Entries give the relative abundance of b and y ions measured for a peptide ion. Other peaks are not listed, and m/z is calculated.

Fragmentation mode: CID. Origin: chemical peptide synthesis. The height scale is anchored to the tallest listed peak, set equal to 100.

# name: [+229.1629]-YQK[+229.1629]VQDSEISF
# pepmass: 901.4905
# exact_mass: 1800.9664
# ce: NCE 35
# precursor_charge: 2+
| mass/charge | RA (%) | Ion |
| ----- | ----- | ----- |
| 393.2336 | 3 | b1 |
| 521.2921 | 2 | b2 |
| 553.3422 | 7 | b5++ |
| 610.8556 | 95 | b6++ |
| 654.3716 | 10 | b7++ |
| 705.3773 | 16 | y10++ |
| 718.8929 | 100 | b8++ |
| 775.4349 | 91 | b9++ |
| 818.9510 | 47 | b10++ |
| 878.5500 | 6 | b3 |
| 977.6184 | 5 | b4 |
| 1105.6770 | 3 | b5 |
| 1220.7040 | 4 | b6 |
| 1281.6888 | 2 | y9 |
| 1307.7360 | 1 | b7 |
| 1409.7474 | 2 | y10 |
| 1436.7786 | 2 | b8 |

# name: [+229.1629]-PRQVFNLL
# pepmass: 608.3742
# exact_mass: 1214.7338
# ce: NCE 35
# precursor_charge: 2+
| mass/charge | RA (%) | Ion |
| ----- | ----- | ----- |
| 245.1860 | 2 | y2 |
| 355.7292 | 3 | b4++ |
| 429.2634 | 7 | b5++ |
| 483.3241 | 6 | b2 |
| 486.2849 | 100 | b6++ |
| 506.2973 | 2 | y4 |
| 542.8269 | 51 | b7++ |
| 710.4510 | 4 | b4 |
| 857.5195 | 7 | b5 |
| 971.5624 | 15 | b6 |
| 1084.6465 | 2 | b7 |

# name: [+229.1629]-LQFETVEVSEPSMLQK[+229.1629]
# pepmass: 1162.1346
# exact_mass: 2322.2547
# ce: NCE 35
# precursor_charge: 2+
| mass/charge | RA (%) | Ion |
| ----- | ----- | ----- |
| 343.2543 | 3 | b1 |
| 376.2757 | 8 | y1 |
| 471.3128 | 13 | b2 |
| 504.3343 | 9 | y2 |
| 617.4184 | 10 | y3 |
| 618.3813 | 11 | b3 |
| 747.4238 | 26 | b4 |
| 748.4589 | 12 | y4 |
| 835.4909 | 4 | y5 |
| 848.4716 | 26 | b5 |
| 932.5436 | 100 | y6 |
| 947.5400 | 30 | b6 |
| 1061.5863 | 15 | y7 |
| 1076.5825 | 61 | b7 |
| 1148.6183 | 26 | y8 |
| 1175.6510 | 36 | b8 |
| 1247.6866 | 27 | y9 |
| 1262.6830 | 15 | b9 |
| 1376.7292 | 33 | y10 |
| 1391.7256 | 28 | b10 |
| 1475.7977 | 11 | y11 |
| 1575.8104 | 2 | b12 |
| 1576.8453 | 16 | y12 |
| 1705.8879 | 5 | y13 |
| 1706.8508 | 6 | b13 |
| 1819.9349 | 3 | b14 |
| 1852.9564 | 5 | y14 |
| 1947.9935 | 3 | b15 |
| 1981.0150 | 2 | y15 |

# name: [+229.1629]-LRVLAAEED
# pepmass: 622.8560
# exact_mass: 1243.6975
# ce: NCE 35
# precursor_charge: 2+
| mass/charge | RA (%) | Ion |
| ----- | ----- | ----- |
| 263.0874 | 1 | y2 |
| 343.2543 | 7 | b1 |
| 356.2576 | 3 | b4++ |
| 392.1300 | 9 | y3 |
| 427.2947 | 11 | b6++ |
| 463.1671 | 1 | y4 |
| 491.8160 | 65 | b7++ |
| 499.3554 | 5 | b2 |
| 534.2042 | 4 | y5 |
| 556.3373 | 100 | b8++ |
| 598.4238 | 7 | b3 |
| 647.2883 | 2 | y6 |
| 711.5079 | 7 | b4 |
| 746.3567 | 1 | y7 |
| 782.5450 | 6 | b5 |
| 853.5821 | 10 | b6 |
| 902.4578 | 8 | y8 |
| 982.6247 | 13 | b7 |

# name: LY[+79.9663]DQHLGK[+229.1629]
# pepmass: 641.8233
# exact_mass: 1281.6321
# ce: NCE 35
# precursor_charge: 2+
| mass/charge | RA (%) | Ion |
| ----- | ----- | ----- |
| 342.2237 | 6 | y4++ |
| 357.1210 | 7 | b2 |
| 376.2757 | 24 | y1 |
| 406.2530 | 4 | y5++ |
| 433.2972 | 100 | y2 |
| 463.7665 | 12 | y6++ |
| 472.1479 | 21 | b3 |
| 546.3813 | 70 | y3 |
| 585.2813 | 7 | y7++ |
| 600.2065 | 17 | b4 |
| 683.4402 | 32 | y4 |
| 737.2654 | 33 | b5 |
| 811.4988 | 10 | y5 |
| 850.3495 | 50 | b6 |
| 907.3710 | 11 | b7 |
| 926.5257 | 4 | y6 |

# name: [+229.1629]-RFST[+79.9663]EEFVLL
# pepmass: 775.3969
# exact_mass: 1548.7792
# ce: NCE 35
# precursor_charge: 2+
| mass/charge | RA (%) | Ion |
| ----- | ----- | ----- |
| 344.2544 | 2 | y3 |
| 491.3228 | 1 | y4 |
| 530.2391 | 9 | b6++ |
| 603.7733 | 28 | b7++ |
| 620.3654 | 2 | y5 |
| 653.3076 | 100 | b8++ |
| 709.8495 | 59 | b9++ |
| 749.4080 | 4 | y6 |
| 801.3857 | 2 | b4 |
| 930.4220 | 4 | y7 |
| 1059.4709 | 4 | b6 |
| 1206.5394 | 2 | b7 |
| 1305.6078 | 3 | b8 |

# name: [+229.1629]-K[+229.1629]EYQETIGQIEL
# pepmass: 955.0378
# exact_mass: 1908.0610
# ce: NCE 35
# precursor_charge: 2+
| mass/charge | RA (%) | Ion |
| ----- | ----- | ----- |
| 559.3086 | 1 | y5 |
| 587.4281 | 2 | b1 |
| 619.3451 | 17 | b6++ |
| 675.8871 | 26 | b7++ |
| 704.3978 | 13 | b8++ |
| 716.4707 | 3 | b2 |
| 768.4271 | 100 | b9++ |
| 773.4404 | 1 | y7 |
| 824.9692 | 47 | b10++ |
| 879.5340 | 2 | b3 |
| 889.4905 | 86 | b11++ |
| 1007.5926 | 4 | b4 |
| 1136.6353 | 7 | b5 |
| 1193.6049 | 1 | y10 |
| 1237.6829 | 6 | b6 |
| 1350.7670 | 11 | b7 |
| 1407.7885 | 4 | b8 |
| 1535.8469 | 2 | b9 |

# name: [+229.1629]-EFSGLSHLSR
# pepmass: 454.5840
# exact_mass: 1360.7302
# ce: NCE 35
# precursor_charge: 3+
| mass/charge | RA (%) | Ion |
| ----- | ----- | ----- |
| 131.5791 | 1 | y2++ |
| 175.1190 | 9 | y1 |
| 188.1212 | 1 | y3++ |
| 256.6506 | 60 | y4++ |
| 262.1510 | 35 | y2 |
| 300.1666 | 50 | y5++ |
| 356.7086 | 11 | y6++ |
| 359.2128 | 23 | b1 |
| 375.2350 | 100 | y3 |
| 385.2194 | 13 | y7++ |
| 428.7354 | 11 | y8++ |
| 494.2585 | 41 | b7++ |
| 502.2696 | 9 | y9++ |
| 506.2812 | 15 | b2 |
| 512.2939 | 83 | y4 |
| 550.8005 | 21 | b8++ |
| 593.3132 | 14 | b3 |
| 594.3165 | 13 | b9++ |
| 599.3260 | 75 | y5 |
| 650.3347 | 94 | b4 |
| 712.4100 | 2 | y6 |
| 763.4188 | 49 | b5 |
| 769.4315 | 6 | y7 |
| 850.4508 | 32 | b6 |
| 856.4636 | 1 | y8 |

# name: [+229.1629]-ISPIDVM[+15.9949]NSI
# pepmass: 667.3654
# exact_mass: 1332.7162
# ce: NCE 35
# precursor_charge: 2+
| mass/charge | RA (%) | Ion |
| ----- | ----- | ----- |
| 333.1768 | 11 | y3 |
| 343.2543 | 19 | b1 |
| 430.2863 | 28 | b2 |
| 480.2122 | 39 | y4 |
| 527.3391 | 3 | b3 |
| 579.2807 | 17 | y5 |
| 640.4232 | 56 | b4 |
| 694.3076 | 19 | y6 |
| 755.4501 | 17 | b5 |
| 854.5185 | 100 | b6 |
| 904.4445 | 14 | y8 |
| 991.4765 | 14 | y9 |
| 1001.5539 | 50 | b7 |
| 1115.5968 | 8 | b8 |

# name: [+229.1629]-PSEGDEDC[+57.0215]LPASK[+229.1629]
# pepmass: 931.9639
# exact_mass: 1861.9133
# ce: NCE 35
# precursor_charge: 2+
| mass/charge | RA (%) | Ion |
| ----- | ----- | ----- |
| 376.2757 | 17 | y1 |
| 414.2550 | 7 | b2 |
| 463.3078 | 21 | y2 |
| 534.3448 | 4 | y3 |
| 543.2976 | 27 | b3 |
| 574.7946 | 4 | y8++ |
| 600.3190 | 7 | b4 |
| 631.3976 | 100 | y4 |
| 632.3080 | 28 | y9++ |
| 660.8188 | 2 | y10++ |
| 715.3460 | 84 | b5 |
| 725.3401 | 1 | y11++ |
| 744.4817 | 17 | y5 |
| 768.8561 | 5 | y12++ |
| 844.3886 | 18 | b6 |
| 904.5123 | 92 | y6 |
| 959.4155 | 91 | b7 |
| 1019.5393 | 17 | y7 |
| 1119.4462 | 24 | b8 |
| 1148.5819 | 47 | y8 |
| 1232.5303 | 50 | b9 |
| 1263.6089 | 5 | y9 |
| 1320.6302 | 28 | y10 |
| 1329.5830 | 4 | b10 |
| 1400.6201 | 13 | b11 |
| 1449.6729 | 5 | y11 |
| 1487.6521 | 10 | b12 |
| 1536.7050 | 4 | y12 |

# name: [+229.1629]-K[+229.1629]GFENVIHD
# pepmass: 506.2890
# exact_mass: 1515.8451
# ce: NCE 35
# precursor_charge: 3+
| mass/charge | RA (%) | Ion |
| ----- | ----- | ----- |
| 271.1037 | 19 | y2 |
| 384.1878 | 2 | y3 |
| 460.7839 | 6 | b4++ |
| 483.2562 | 1 | y4 |
| 517.8054 | 16 | b5++ |
| 567.3396 | 65 | b6++ |
| 623.8817 | 100 | b7++ |